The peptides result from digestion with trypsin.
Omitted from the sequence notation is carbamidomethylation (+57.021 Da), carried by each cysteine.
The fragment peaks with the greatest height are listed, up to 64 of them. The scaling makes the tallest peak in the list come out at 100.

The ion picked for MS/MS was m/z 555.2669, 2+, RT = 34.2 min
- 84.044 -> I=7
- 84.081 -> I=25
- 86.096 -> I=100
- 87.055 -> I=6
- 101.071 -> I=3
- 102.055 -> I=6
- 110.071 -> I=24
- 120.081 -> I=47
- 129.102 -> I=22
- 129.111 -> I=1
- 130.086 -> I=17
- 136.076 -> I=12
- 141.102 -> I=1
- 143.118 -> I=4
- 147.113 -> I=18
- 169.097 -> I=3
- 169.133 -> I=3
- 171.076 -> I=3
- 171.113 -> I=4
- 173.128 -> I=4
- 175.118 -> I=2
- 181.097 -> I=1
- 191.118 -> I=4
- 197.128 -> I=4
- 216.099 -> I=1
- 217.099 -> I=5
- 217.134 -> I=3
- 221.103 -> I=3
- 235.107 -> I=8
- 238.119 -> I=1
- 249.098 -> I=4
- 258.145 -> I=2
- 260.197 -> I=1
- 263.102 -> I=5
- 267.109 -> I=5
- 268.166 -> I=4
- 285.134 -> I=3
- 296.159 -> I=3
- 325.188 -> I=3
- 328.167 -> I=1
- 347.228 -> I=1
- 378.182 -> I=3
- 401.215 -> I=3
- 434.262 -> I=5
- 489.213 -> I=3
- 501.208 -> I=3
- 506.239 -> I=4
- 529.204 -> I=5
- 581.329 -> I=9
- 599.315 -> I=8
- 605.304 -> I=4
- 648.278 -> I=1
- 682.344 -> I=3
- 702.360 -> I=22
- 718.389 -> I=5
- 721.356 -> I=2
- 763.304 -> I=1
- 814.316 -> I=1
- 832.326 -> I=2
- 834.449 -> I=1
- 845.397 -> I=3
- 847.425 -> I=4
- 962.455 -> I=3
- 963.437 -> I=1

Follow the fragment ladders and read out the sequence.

Charge 2+ and m/z 555.2669 put the neutral mass of the precursor at 1108.519 Da.

y series (read from the C-terminus; start 19.018, water plus a proton):
y1 147.113: +128.095 = K
y2 260.197: +113.084 = L/I
y3 347.228: +87.031 = S
y4 434.262: +87.034 = S
y5 581.329: +147.067 = F
y6 718.389: +137.060 = H
y7 847.425: +129.036 = E
y8 962.455: +115.030 = D
Gap from the last y ion to MH+: 147.07 = F

With a proton (1.007) as the starting point, the b ladder from the N-terminus reads:
b2 263.102: +262.095 = a gap that fits D + F, or M + M (order open)
b4 529.204: +266.102 = a gap that fits E + H (order open)
b6 763.304: +234.100 = a gap that fits A + Y, or F + S, or H + P (order open)
The whole peptide (MH+ - H2O) lies 328.21 above the last b ion, matching an unassigned stretch

Peptide match FDEHFSSLK; calc. mass 1108.519 Da. The steps do not tell L from I, so the letters chosen there are not shown by the ladders.

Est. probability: 99%
Assignments: 84.044 (imm(E-H2O)), 84.081 (imm(K-NH3)), 86.096 (imm(L/I)), 102.055 (imm(E)), 110.071 (imm(H)), 120.081 (imm(F)), 129.102 (y1-H2O), 130.086 (y1-NH3), 147.113 (y1), 235.107 (a2), 249.098 (int. EH-H2O), 260.197 (y2), 263.102 (b2), 267.109 (int. EH), 285.134 (int. HF), 347.228 (y3), 434.262 (y4), 501.208 (a4), 529.204 (b4), 581.329 (y5), 718.389 (y6), 763.304 (b6), 832.326 (b7-H2O), 847.425 (y7), 962.455 (y8)